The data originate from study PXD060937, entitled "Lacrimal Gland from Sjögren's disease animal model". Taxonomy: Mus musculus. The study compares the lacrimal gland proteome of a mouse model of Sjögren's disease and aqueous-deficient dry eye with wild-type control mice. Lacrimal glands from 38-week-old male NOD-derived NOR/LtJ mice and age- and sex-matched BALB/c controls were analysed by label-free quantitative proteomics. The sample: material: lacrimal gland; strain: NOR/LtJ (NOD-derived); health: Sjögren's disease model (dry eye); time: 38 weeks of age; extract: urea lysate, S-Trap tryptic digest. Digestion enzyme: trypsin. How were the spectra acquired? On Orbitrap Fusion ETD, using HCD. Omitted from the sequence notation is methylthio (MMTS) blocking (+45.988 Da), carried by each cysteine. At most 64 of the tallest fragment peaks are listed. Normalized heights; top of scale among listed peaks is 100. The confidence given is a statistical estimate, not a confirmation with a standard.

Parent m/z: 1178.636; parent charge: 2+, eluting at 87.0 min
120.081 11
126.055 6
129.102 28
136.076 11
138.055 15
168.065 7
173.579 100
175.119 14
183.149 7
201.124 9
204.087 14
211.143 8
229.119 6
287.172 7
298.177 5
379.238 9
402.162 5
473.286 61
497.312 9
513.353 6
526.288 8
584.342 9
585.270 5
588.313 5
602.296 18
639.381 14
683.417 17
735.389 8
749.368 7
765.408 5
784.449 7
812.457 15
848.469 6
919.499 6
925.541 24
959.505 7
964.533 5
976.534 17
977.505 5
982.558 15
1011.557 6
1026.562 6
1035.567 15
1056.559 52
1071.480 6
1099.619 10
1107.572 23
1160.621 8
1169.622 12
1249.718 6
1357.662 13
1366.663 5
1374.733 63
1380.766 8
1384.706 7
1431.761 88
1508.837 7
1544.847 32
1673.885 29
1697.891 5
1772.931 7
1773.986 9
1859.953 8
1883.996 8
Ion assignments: y(1) = 175.119; y(4) = 473.286; y(5) = 588.313; y(6) = 735.389; y(7) = 848.469; y(8) = 919.499; y(9) = 976.534; y(10) = 1107.572; y(13) = 1374.733; y(14) = 1431.761; y(15) = 1544.847; y(16) = 1673.885; y(17) = 1772.931; y(18) = 1859.953; y(20)^2 = 1035.567; y(21)^2 = 1099.619; b(3) = 287.172; b(5) = 497.312; b(6) = 584.342; b(7) = 683.417; b(8) = 812.457; b(9) = 925.541; b(10) = 982.558; b(13) = 1249.718; b(14) = 1380.766; b(16) = 1508.837; b(19) = 1883.996; y(9)-17 = 959.505; y(20)-18^2 = 1026.562; b(10)-18 = 964.533; prec-18^2 = 1169.622; int(LS) = 201.124; int(VE) = 229.119; int(PLS) = 298.177; int(PLSVE) = 526.288; int(PLSVEL) = 639.381; imm. F = 120.081
Candidate: TGKPLSVELGPGIMGAIFDGIQR, near certain
Modified residues: none | Elemental formula: C105H174N28O31S | Intensity explained: 61% | Bonds covered: 16 of 22 | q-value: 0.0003 | Taxon: Mus musculus | Order not shown by the fragments: T1-G2, P4-L5, P11-I13, G20-Q22